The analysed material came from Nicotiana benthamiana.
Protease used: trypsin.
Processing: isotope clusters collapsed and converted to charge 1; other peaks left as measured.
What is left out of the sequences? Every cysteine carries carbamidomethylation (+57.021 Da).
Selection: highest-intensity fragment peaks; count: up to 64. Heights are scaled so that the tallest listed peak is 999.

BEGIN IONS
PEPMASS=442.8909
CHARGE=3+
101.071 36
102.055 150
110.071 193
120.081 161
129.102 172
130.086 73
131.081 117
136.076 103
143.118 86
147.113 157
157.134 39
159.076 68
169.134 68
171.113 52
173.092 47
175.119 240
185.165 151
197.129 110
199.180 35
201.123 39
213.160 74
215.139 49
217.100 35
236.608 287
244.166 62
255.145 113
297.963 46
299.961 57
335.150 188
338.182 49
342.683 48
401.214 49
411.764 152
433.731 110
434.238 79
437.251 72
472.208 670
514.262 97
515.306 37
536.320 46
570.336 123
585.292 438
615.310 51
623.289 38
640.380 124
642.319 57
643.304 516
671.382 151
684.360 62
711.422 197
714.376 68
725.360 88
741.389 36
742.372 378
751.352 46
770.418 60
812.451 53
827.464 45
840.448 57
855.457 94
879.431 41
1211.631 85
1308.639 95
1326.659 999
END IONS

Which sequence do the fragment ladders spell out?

The 3+ precursor at m/z 442.8909 corresponds to a neutral mass of 1325.651 Da.

y ladder, read from the C-terminal end, beginning with water plus a proton (19.018):
y1 175.119: +156.101 = R
y2 335.150: +160.031 = C(+57.02)
y3 472.208: +137.058 = H
y4 585.292: +113.084 = L/I
y5 684.360: +99.068 = V
y 1211.631: +527.271 = a gap, not read here
What is left from the last y ion to MH+: 115.03 = a mass that would fit D

The b series goes from the N-terminus, and its starting value is a proton (1.007):
b 514.262: +513.255 = a gap, not read here
b 643.304: +129.042 = E
b 742.372: +99.068 = V
b 855.457: +113.085 = L/I
MH+ - H2O - last b ion: 453.19 = a gap, not read here

b 514.262 plus y 1211.631 differs from the neutral mass plus two protons by 398.23 = a gap, not read here

Together the steps give <gap 115.03><gap 398.23>EVLHCR, with each open stretch written as its mass. Leu and Ile weigh the same, so both are written L.

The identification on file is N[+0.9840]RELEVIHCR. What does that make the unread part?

115.03 = N[+0.9840] (calculated 115.027)
398.23 = REL (calculated 398.228)
Calculated mass 1325.651 Da; observed 1325.651 Da.

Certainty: 0.98
Peak identities: 175.119 -> y(1), 335.150 -> y(2), 472.208 -> y(3), 236.608 -> y(3)^2, 585.292 -> y(4), 684.360 -> y(5), 342.683 -> y(5)^2, 1211.631 -> y(9), 514.262 -> b(4), 643.304 -> b(5), 742.372 -> b(6), 855.457 -> b(7), 615.310 -> a(5), 714.376 -> a(6), 827.464 -> a(7), 1326.659 -> precursor, 185.165 -> int. VI-CO, 213.160 -> int. VI, 102.055 -> imm E, 110.071 -> imm H